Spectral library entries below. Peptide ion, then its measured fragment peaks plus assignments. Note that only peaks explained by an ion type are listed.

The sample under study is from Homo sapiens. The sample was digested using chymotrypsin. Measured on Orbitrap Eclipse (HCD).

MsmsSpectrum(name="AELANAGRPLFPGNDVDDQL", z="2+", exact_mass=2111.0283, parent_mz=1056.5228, peaks=[(173.092, 105, "a_2"), (201.086, 322, "b_2"), (231.061, 94, "int DD"), (242.149, 151, "y_2-H2O"), (243.134, 173, "y_2-NH3"), (244.093, 124, "int DQ"), (260.159, 75, "y_2"), (269.123, 86, "int PGN"), (299.172, 64, "int LAN"), (314.171, 220, "b_3"), (358.163, 75, "y_3-NH3"), (359.119, 69, "int DDQ"), (384.151, 407, "int PGND"), (386.167, 58, "int GNDV"), (483.221, 147, "int PGNDV"), (570.289, 72, "b_6"), (598.249, 239, "int PGNDVD"), (766.386, 61, "b_8-NH3"), (783.411, 418, "b_8"), (965.555, 233, "a_10"), (972.427, 450, "y_9"), (993.546, 281, "b_10"), (1112.622, 843, "a_11"), (1119.492, 97, "y_10"), (1123.589, 114, "b_11-NH3"), (1140.616, 1000, "b_11"), (1408.718, 62, "b_14"), (1409.725, 72, "b_14 iso1"), (1485.726, 62, "y_13"), (1523.759, 404, "b_15"), (1524.763, 427, "b_15 iso1"), (1542.745, 142, "y_14"), (1613.808, 76, "y_15"), (1614.800, 82, "y_15 iso1"), (1622.827, 60, "b_16"), (1727.838, 81, "y_16"), (1737.854, 100, "b_17"), (1738.857, 203, "b_17 iso1"), (1852.892, 76, "b_18"), (1853.885, 160, "b_18 iso1")])
Estimated probability: 99%

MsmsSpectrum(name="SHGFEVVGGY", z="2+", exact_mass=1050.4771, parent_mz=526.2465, peaks=[(120.081, 309, "immonium F"), (136.075, 553, "immonium Y"), (182.081, 1000, "y_1"), (214.119, 71, "int VGG"), (225.098, 197, "b_2"), (239.103, 359, "y_2"), (282.120, 89, "b_3"), (296.125, 166, "y_3"), (429.190, 97, "b_4"), (558.232, 377, "b_5"), (629.306, 188, "a_6"), (639.291, 219, "b_6-H2O"), (657.301, 570, "b_6"), (728.372, 62, "a_7"), (756.371, 207, "b_7"), (813.395, 61, "b_8"), (870.414, 136, "b_9")])
Estimated probability: 99%

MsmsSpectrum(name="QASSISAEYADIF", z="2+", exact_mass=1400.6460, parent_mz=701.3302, peaks=[(120.081, 732, "immonium F"), (136.075, 1000, "immonium Y"), (166.086, 536, "y_1"), (279.170, 250, "y_2"), (288.119, 130, "int SAE"), (350.135, 441, "int YAD"), (469.245, 230, "b_5-H2O"), (487.251, 168, "b_5"), (574.275, 136, "b_6"), (610.281, 131, "y_5-H2O"), (627.316, 184, "b_7-H2O"), (628.296, 122, "y_5"), (756.354, 403, "b_8-H2O"), (757.347, 181, "y_6"), (774.364, 492, "b_8"), (937.417, 124, "b_9"), (1105.478, 365, "b_11-H2O"), (1123.486, 334, "b_11")])
Estimated probability: 99%